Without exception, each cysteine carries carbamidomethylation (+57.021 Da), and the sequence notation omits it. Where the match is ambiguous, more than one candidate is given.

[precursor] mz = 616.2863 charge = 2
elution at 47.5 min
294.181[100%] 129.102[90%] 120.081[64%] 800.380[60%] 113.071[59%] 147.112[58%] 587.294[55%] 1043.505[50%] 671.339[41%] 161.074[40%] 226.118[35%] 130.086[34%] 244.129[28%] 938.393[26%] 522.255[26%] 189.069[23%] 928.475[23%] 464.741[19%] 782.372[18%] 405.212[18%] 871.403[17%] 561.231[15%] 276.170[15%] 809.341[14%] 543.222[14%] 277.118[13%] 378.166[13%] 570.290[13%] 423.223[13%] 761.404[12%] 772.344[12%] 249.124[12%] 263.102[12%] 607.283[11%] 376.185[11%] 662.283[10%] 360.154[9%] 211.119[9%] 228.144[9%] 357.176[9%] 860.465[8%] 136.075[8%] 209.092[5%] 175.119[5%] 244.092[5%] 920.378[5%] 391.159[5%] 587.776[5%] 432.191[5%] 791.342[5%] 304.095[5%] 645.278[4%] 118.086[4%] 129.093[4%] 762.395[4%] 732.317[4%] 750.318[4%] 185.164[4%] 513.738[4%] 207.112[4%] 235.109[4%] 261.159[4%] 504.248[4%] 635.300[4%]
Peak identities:
  294.181 y2
  129.102 y1-H2O
  120.081 immonium F
  800.380 y6
  147.112 y1
  1043.505 y8
  671.339 y5
  161.074 a2
  130.086 y1-NH3
  244.129 internal-DK
  938.393 b8
  522.255 y8++
  189.069 b2
  928.475 y7
  464.741 y7++
  782.372 y6-H2O
  405.212 y3-H2O
  561.231 b5
  276.170 y2-H2O
  809.341 b7
  543.222 b5-H2O
  277.118 internal-FE
  378.166 internal-ETF
  570.290 y4
  423.223 y3
  249.124 internal-TF
  607.283 precursor-H2O++
  662.283 b6
  360.154 internal-ETF-H2O
  920.378 b8-H2O
  587.776 y9++
  432.191 b4
  791.342 b7-H2O
  304.095 b3
  513.738 y8-NH3++
Likeliest peptide: GMDKETFEFK
Reliability: 99%
Alternatives: -
Modifications: none | Intensity explained: 73% | Organism: Homo sapiens

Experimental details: This sample is of Homo sapiens origin. Fragmentation: HCD.